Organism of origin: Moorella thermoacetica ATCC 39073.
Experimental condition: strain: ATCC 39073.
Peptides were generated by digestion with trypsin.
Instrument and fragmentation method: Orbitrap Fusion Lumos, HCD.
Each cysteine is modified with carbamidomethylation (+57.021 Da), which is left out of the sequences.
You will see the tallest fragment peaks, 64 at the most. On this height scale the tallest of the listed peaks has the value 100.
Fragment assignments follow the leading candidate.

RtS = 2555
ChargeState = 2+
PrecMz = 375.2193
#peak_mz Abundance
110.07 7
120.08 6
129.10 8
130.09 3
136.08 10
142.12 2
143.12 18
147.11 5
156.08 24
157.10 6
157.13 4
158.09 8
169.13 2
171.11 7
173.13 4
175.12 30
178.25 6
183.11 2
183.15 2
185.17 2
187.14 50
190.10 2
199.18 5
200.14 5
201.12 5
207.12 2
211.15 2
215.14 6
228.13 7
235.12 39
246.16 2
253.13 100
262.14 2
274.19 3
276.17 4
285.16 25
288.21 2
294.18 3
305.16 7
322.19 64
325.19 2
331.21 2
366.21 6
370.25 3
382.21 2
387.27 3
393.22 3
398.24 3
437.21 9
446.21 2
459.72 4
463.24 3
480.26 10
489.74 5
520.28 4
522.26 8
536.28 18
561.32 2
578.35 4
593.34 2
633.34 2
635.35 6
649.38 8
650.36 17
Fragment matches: 156.08: y1 +H, 253.13: y2 +P, 366.21: y3 +L, 480.26: y4 +N, 593.34: y5 +I, 650.36: y6 +G, 157.10: b2 +VG, 235.12: y2-H2O, 633.34: y6-NH3, 129.10: a2, 285.16: GIN internal, 325.19: NLP internal, 398.24: GINL internal, 110.07: Imm-H
ID: VGINLPH 99%
Modifications: none
Elemental formula: C34H56N10O9
Theoretical neutral mass: 748.4232 Da
Matched intensity: 40%
Cleavages seen: 6 of 6
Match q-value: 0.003
Peptide ends: one end was not made by the enzyme